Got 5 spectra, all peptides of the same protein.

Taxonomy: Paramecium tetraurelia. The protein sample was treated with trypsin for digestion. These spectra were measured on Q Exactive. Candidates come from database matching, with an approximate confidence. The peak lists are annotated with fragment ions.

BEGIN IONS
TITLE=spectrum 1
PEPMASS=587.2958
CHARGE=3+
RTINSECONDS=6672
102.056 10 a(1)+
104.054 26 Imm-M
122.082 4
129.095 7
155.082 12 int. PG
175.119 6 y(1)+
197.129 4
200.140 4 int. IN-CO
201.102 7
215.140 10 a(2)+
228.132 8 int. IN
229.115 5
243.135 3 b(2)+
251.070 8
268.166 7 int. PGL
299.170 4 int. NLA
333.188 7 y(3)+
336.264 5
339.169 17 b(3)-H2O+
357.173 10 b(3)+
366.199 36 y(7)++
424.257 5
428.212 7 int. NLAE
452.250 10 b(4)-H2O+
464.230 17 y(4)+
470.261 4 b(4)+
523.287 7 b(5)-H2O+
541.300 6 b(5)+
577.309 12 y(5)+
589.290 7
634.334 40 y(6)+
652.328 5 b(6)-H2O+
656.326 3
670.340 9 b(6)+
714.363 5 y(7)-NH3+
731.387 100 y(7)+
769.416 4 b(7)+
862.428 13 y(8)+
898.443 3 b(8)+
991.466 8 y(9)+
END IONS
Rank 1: EINLAEVEMPGLMSAR
Certainty: 0.99

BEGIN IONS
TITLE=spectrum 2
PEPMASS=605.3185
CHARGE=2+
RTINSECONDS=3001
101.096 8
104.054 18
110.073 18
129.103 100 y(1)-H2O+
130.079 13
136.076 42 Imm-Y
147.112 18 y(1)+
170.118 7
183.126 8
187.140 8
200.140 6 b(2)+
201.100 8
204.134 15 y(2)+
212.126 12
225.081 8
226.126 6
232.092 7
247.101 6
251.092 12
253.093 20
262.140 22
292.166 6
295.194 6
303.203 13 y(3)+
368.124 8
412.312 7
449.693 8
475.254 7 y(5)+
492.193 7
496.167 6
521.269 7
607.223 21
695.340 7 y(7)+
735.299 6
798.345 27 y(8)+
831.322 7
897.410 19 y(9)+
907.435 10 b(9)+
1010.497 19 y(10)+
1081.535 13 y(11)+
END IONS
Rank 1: KALVCGYGDVGK
Certainty: 0.99

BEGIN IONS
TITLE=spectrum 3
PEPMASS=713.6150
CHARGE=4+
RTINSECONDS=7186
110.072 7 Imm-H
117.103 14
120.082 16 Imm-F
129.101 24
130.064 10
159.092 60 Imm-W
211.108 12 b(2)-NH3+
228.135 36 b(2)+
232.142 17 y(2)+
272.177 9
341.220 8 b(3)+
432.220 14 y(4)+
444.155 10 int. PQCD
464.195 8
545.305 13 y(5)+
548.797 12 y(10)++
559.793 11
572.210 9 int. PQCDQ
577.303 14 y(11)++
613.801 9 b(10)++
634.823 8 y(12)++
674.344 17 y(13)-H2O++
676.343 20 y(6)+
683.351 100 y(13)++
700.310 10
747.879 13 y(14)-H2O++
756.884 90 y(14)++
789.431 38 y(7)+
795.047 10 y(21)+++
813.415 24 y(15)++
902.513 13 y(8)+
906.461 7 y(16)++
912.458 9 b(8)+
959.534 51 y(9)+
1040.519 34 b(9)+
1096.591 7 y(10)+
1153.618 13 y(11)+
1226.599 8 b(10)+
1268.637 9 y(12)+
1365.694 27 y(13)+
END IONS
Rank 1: VQIKPQCDQWIFPDGHGIIMLAEGR
Certainty: 0.99

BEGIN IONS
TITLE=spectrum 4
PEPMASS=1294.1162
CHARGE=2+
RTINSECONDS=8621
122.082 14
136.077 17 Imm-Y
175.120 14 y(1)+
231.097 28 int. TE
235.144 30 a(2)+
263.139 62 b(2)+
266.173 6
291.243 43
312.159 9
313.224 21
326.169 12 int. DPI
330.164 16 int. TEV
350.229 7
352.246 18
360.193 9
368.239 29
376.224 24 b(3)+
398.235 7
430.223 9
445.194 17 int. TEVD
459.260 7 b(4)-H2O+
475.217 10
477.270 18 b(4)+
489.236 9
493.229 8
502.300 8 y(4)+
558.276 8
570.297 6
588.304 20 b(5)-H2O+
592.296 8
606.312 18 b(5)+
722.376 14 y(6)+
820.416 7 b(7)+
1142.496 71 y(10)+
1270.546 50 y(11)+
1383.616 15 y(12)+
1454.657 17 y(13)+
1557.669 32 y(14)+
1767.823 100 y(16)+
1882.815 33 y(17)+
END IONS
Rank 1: VYITEVDPICALQGCMEGYEVVR
Certainty: 0.99

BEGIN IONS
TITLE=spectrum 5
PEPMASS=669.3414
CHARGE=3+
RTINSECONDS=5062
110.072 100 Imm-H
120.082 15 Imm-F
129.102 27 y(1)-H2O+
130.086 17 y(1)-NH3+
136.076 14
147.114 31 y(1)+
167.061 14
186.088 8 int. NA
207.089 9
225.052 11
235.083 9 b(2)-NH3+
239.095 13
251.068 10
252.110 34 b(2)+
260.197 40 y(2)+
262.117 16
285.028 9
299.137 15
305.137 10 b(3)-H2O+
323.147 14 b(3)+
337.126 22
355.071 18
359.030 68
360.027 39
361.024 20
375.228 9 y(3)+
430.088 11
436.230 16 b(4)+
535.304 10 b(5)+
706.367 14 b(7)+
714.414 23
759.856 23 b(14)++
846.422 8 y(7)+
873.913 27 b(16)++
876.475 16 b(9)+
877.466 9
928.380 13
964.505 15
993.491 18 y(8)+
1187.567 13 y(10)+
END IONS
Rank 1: HNAIVGNIGHFDNEIDIK
Certainty: 0.99

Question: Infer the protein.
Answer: Adenosylhomocysteinase (GSPATT00004317001, A0BCF6).

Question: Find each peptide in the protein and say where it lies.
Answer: EINLAEVEMPGLMSAR (20-35), KALVCGYGDVGK (257-268), VYITEVDPICALQGCMEGYEVVR (281-303), HNAIVGNIGHFDNEIDIK (334-351), VQIKPQCDQWIFPDGHGIIMLAEGR (362-386).

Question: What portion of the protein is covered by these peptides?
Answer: 94 out of 477 residues (20%).